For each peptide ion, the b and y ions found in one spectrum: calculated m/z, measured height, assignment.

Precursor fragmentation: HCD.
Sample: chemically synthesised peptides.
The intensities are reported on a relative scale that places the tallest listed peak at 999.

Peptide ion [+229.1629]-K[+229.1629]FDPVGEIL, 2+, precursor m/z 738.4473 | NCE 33
(245.186 78) <y2>
(473.792 62) <b4++>
(523.326 265) <b5++>
(551.837 125) <b6++>
(587.428 31) <b1>
(616.358 999) <b7++>
(627.371 78) <y6>
(672.900 359) <b8++>
(849.523 109) <b3>
(1045.645 16) <b5>
(1231.709 31) <b7>

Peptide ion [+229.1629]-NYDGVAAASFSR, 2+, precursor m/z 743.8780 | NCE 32
(175.119 300) <y1>
(344.213 300) <b1>
(496.251 100) <y4>
(507.276 100) <b2>
(622.303 799) <b3>
(679.325 100) <b4>
(709.363 200) <y7>
(778.393 300) <b5>
(849.430 300) <b6>
(865.453 999) <y9>
(920.468 200) <b7>
(980.480 200) <y10>
(991.505 200) <b8>
(1078.537 100) <b9>
(1143.543 200) <y11>
(1312.637 100) <b11>

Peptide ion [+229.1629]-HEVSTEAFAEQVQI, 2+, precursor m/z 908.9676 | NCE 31
(132.102 10) <y1>
(260.160 200) <y2>
(359.229 80) <y3>
(367.229 60) <b1>
(487.287 20) <y4>
(492.253 999) <b7++>
(496.272 70) <b2>
(565.788 589) <b8++>
(595.340 160) <b3>
(601.306 609) <b9++>
(665.827 480) <b10++>
(682.372 60) <b4>
(729.857 370) <b11++>
(779.391 180) <b12++>
(783.420 60) <b5>
(912.462 210) <b6>
(983.500 440) <b7>
(1130.568 310) <b8>
(1201.605 220) <b9>
(1330.648 170) <b10>
(1458.706 110) <b11>
(1557.775 50) <b12>

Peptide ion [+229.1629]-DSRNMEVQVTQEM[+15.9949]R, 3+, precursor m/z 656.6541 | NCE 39
(175.119 761) <y1>
(294.669 309) <b3++>
(322.154 309) <y2>
(345.197 880) <b1>
(351.690 214) <b4++>
(417.210 95) <b5++>
(432.229 71) <b2>
(451.197 24) <y3>
(481.732 761) <b6++>
(531.266 309) <b7++>
(579.255 24) <y4>
(588.330 48) <b3>
(595.295 999) <b8++>
(644.829 357) <b9++>
(680.303 71) <y5>
(695.353 238) <b10++>
(759.383 214) <b11++>
(779.372 48) <y6>
(823.904 214) <b12++>
(833.414 24) <b5>
(907.430 71) <y7>
(962.456 71) <b6>
(1061.525 48) <b7>
(1189.583 24) <b8>

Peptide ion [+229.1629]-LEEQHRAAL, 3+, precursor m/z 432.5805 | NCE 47
(132.102 180) <y1>
(203.139 40) <y2>
(284.172 20) <y5++>
(343.254 999) <b1>
(430.277 180) <y4>
(433.732 20) <b5++>
(472.297 739) <b2>
(477.244 10) <y8++>
(511.783 30) <b6++>
(567.336 160) <y5>
(601.339 250) <b3>
(695.395 20) <y6>
(729.398 120) <b4>
(866.457 30) <b5>

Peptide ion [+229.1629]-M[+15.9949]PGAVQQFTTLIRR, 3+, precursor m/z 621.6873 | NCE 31
(175.119 500) <y1>
(377.206 333) <b1>
(602.317 333) <b4>
(701.385 333) <b5>
(743.928 999) <y13++>
(844.971 333) <b13++>

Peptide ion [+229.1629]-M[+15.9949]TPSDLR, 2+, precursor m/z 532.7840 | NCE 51
(175.119 529) <y1>
(288.203 999) <y2>
(377.206 20) <b1>
(403.230 20) <y3>
(478.253 20) <b2>
(587.315 220) <y5>
(688.362 20) <y6>

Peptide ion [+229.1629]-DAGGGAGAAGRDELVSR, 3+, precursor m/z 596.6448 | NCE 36
(175.119 430) <y1>
(262.151 90) <y2>
(345.197 220) <b1>
(361.219 60) <y3>
(416.234 50) <b2>
(473.256 20) <b3>
(474.303 200) <y4>
(501.770 20) <y9++>
(530.277 60) <b4>
(535.781 120) <b11++>
(565.799 30) <y11++>
(587.299 340) <b5>
(593.294 430) <b12++>
(601.318 20) <y12++>
(603.346 290) <y5>
(629.829 30) <y13++>
(657.815 679) <b13++>
(658.336 340) <b6>
(686.850 180) <y15++>
(714.357 699) <b14++>
(715.357 450) <b7>
(718.373 240) <y6>
(722.369 999) <y16++>
(763.892 430) <b15++>
(786.394 230) <b8>
(807.408 360) <b16++>
(857.431 110) <b9>
(914.453 280) <b10>

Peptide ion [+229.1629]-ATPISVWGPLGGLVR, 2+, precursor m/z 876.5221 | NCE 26
(175.119 220) <y1>
(301.207 390) <b1>
(402.255 999) <b2>
(501.314 40) <y5>
(612.392 210) <b4>
(614.398 30) <y6>
(675.898 50) <y13++>
(699.424 140) <b5>
(711.451 80) <y7>
(726.422 70) <y14++>
(768.473 210) <y8>
(798.492 280) <b6>
(954.552 300) <y9>
(984.572 230) <b7>
(1041.593 110) <b8>
(1053.620 90) <y10>
(1140.652 230) <y11>
(1251.730 50) <b10>
(1253.736 20) <y12>
(1308.751 50) <b11>
(1350.789 819) <y13>
(1451.837 290) <y14>
(1577.925 90) <b14>

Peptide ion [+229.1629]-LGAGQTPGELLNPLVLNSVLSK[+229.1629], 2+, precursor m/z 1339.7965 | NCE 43
(343.254 460) <b1>
(376.276 430) <y1>
(400.276 380) <b2>
(463.308 579) <y2>
(471.313 390) <b3>
(528.334 410) <b4>
(576.392 500) <y3>
(656.393 999) <b5>
(675.460 160) <y4>
(757.441 829) <b6>
(762.492 180) <y5>
(876.535 230) <y6>
(911.515 80) <b8>
(989.619 220) <y7>
(1040.557 509) <b9>
(1088.688 110) <y8>
(1153.641 240) <b10>
(1266.725 120) <b11>
(1298.824 140) <y10>
(1380.768 190) <b12>
(1412.867 30) <y11>